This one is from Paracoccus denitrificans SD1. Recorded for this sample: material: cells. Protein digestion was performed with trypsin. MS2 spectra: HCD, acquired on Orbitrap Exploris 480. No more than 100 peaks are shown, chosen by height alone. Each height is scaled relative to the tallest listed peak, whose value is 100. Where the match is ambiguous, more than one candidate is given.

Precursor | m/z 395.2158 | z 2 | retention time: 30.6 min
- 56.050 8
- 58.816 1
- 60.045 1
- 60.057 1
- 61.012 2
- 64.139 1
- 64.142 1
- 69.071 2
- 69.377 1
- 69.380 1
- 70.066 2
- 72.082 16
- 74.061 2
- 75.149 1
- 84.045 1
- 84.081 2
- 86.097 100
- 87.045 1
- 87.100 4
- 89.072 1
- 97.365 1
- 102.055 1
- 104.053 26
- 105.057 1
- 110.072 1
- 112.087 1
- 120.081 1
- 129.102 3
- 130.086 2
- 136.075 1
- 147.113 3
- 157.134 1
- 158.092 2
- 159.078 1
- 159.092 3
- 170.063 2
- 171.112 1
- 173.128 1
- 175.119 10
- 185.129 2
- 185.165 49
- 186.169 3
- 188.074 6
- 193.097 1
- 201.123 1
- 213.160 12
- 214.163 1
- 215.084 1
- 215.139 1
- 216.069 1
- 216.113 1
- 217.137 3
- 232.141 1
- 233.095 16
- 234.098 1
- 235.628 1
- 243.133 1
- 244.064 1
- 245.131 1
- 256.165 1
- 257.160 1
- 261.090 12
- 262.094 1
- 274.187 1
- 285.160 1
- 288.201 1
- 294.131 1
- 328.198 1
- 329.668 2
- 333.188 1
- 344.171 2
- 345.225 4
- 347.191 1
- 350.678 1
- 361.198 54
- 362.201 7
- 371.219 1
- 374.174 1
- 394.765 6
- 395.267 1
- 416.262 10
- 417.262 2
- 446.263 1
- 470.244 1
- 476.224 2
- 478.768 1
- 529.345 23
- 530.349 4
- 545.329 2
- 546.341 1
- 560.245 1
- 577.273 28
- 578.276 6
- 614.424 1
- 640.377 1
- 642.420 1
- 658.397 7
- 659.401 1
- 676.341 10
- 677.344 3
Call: MELAAVR, probability 99%
Modifications: none; Elemental formula: C33H60N10O10S; Calculated mass: 788.4215 Da; Mass error: -5.6 ppm; Matched intensity: 48%; Bonds covered: 5 of 6; From protein: UDP-N-acetylmuramoyl-L-alanyl-D-glutamate--2,6-diaminopimelate ligase (murE, A1AZK4); Location: 335-341; Taxon: Paracoccus denitrificans; Observed mass: 788.417 Da; Order not fixed by the main ion series: M1-E2
Fragment matches:
* 175.119 = y1
* 274.187 = y2
* 345.225 = y3
* 416.262 = y4
* 529.345 = y5
* 261.090 = b2
* 374.174 = b3
* 158.092 = y1-17
* 257.160 = y2-17
* 328.198 = y3-17
* 640.377 = y6-18
* 233.095 = a2
* 157.134 = internal LA-28
* 171.112 = internal AV
* 185.129 = internal LA
* 215.139 = internal EL-28
* 243.133 = internal EL
* 256.165 = internal LAA
* 72.082 = Imm-V
* 84.045 = Imm-E-18
* 86.097 = Imm-L/I
* 102.055 = Imm-E
* 104.053 = Imm-M
* 112.087 = Imm-R-17
* 87.100 = Imm-L/I isotope
* 105.057 = Imm-M isotope
* 234.098 = a2 isotope
* 262.094 = b2 isotope
* 417.262 = y4 isotope
* 530.349 = y5 isotope